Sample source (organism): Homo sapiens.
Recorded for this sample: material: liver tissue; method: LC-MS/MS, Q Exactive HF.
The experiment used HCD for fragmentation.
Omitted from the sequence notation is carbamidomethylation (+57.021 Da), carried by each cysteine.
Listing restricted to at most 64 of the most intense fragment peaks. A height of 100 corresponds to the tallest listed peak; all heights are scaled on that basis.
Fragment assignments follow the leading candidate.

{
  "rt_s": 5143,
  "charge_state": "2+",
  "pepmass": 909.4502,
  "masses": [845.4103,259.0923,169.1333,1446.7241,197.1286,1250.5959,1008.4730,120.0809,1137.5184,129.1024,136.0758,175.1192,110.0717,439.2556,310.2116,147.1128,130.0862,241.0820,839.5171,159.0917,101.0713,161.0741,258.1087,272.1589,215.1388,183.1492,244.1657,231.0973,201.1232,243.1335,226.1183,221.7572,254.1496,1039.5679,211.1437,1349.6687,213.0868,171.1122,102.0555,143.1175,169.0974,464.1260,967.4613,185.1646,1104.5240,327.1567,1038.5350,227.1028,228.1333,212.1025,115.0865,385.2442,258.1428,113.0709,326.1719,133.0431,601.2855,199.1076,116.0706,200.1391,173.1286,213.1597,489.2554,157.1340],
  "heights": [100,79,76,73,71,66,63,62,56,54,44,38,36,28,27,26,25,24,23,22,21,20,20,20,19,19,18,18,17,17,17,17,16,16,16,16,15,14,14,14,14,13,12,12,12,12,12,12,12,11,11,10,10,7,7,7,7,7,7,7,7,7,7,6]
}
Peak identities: y6 = 845.41, b2 = 259.09, y11 = 1446.72, y9 = 1250.60, y7 = 1008.47, y8 = 1137.52, imm(Y) = 136.08, y1 = 175.12, EIPV internal = 439.26, IPV internal = 310.21, b2-H2O = 241.08, imm(W) = 159.09, imm(Q) = 101.07, a2 = 231.10, y10 = 1349.67, a1 = 102.06, y3 = 489.26
Call: EEIPVLEYPMQQWR
Posterior probability: 99%
Modified residues: none; Formula: C83H124N20O24S; Monoisotopic mass: 1816.8818 Da; Mass error: +2.2 ppm; Explained intensity: 44%; Organism: Homo sapiens